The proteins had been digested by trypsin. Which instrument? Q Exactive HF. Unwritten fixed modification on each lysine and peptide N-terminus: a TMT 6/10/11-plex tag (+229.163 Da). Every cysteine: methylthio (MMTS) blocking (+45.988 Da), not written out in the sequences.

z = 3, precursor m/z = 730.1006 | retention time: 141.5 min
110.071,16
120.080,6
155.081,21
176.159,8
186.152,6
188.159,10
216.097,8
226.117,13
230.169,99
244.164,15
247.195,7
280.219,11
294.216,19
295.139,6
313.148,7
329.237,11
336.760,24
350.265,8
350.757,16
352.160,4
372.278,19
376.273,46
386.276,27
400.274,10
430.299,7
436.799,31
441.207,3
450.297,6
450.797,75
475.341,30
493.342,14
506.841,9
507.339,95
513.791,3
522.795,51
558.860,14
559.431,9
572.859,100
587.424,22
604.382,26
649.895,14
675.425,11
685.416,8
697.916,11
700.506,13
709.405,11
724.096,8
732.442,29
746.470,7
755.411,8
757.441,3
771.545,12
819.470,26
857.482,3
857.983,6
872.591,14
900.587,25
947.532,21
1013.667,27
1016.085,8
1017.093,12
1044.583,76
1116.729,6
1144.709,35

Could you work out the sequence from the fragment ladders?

The precursor's neutral mass is 2187.280 Da, given m/z 730.1006 and charge 3+.

y series, read from the C-terminus, beginning at water plus a proton (19.018):
y1 376.273: +357.255 = K(+229.16)
y2 475.341: +99.068 = V
y3 604.382: +129.041 = E
y4 675.425: +71.043 = A
y5 732.442: +57.017 = G
y6 819.470: +87.028 = S
y? 947.532: +128.062 = maybe Q, or A + G; order not shown
y? 1044.583: +97.051 = P
Last y ion to MH+: 1143.70 = unidentified residues

Here is the b series, read from the N-terminus and starting from a proton (1.007):
b1 587.424: +586.417 = K(+229.16) with the terminal +229.16
b2 700.506: +113.082 = L/I
b3 771.545: +71.039 = A
b4 900.587: +129.042 = E
b5 1013.667: +113.080 = L/I
b6 1144.709: +131.042 = M

The steps fix KLAELMP{128.062}SGAEVK, where a mass stands for residues that they leave open. Each L may be isoleucine.

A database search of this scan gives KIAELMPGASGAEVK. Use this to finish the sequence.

- GA: calculated 128.059, observed 128.062
Peptide mass: 2187.291 Da (calculated).

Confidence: 99%
Fragment assignments: internal PG = 155.081, internal GAS = 216.097, internal PGA = 226.117, intact tag = 230.169, b1^2+ = 294.216, internal PGAS = 313.148, b2^2+ = 350.757, y1 = 376.273, b3^2+ = 386.276, internal PGASGA = 441.207, b4^2+ = 450.797, y2 = 475.341, b5^2+ = 507.339, y9-18^2+ = 513.791, y9^2+ = 522.795, a1 = 559.431, b6^2+ = 572.859, b1 = 587.424, y3 = 604.382, b8^2+ = 649.895, y4 = 675.425, b9^2+ = 685.416, b2 = 700.506, prec-18^3+ = 724.096, y5 = 732.442, b11^2+ = 757.441, b3 = 771.545, y6 = 819.470, b13^2+ = 857.482, b13^2+ M+1 = 857.983, a4 = 872.591, b4 = 900.587, y8 = 947.532, b5 = 1013.667, y9 = 1044.583, b6 = 1144.709